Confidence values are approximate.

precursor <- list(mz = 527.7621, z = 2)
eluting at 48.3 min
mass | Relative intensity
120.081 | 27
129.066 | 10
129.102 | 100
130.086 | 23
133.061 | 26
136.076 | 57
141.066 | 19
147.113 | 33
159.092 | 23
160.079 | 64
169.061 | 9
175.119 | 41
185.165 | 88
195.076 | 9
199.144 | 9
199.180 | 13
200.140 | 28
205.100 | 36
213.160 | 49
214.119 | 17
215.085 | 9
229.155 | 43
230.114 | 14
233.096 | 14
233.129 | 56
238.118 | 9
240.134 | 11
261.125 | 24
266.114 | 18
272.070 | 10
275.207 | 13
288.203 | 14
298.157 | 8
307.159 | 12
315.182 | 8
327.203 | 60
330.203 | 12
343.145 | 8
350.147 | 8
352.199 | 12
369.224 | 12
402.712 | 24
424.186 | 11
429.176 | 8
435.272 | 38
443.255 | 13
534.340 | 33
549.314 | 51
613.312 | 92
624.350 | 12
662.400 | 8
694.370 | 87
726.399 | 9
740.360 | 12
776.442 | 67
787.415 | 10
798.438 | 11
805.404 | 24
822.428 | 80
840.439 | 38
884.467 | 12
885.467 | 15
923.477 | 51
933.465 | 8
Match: MTQC[+57.0215]VFLR
Certainty: confident, 99%
Formula: C45H75N13O12S2
Theoretical neutral mass: 1053.5100 Da
Share of listed intensity explained: 26%
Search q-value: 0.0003
Source protein: Phosphohydrolase (Ferpe_1267, H9UCV4)
Location: 57-64
Species: Fervidobacterium pennivorans
Identified fragments: 120.081: imm(F), 175.119: y1, 205.100: a2, 215.085: b2-H2O, 233.096: b2, 288.203: y2, 343.145: b3-H2O, 435.272: y3, 534.340: y4, 694.370: y5, 805.404: y6-NH3, 822.428: y6, 923.477: y7
Further peaks fit a co-eluting peptide: IVNIPM[+15.9949]PPR (2+), giving 213.160: b2, 327.203: b3, 369.224: y3, 613.312: y5, 726.399: y6, 840.439: y7

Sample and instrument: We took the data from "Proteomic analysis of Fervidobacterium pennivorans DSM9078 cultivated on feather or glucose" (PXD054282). The sample originates from Fervidobacterium pennivorans DSM 9078. The proteins underwent trypsin digestion. MS instrument: Orbitrap Exploris 480.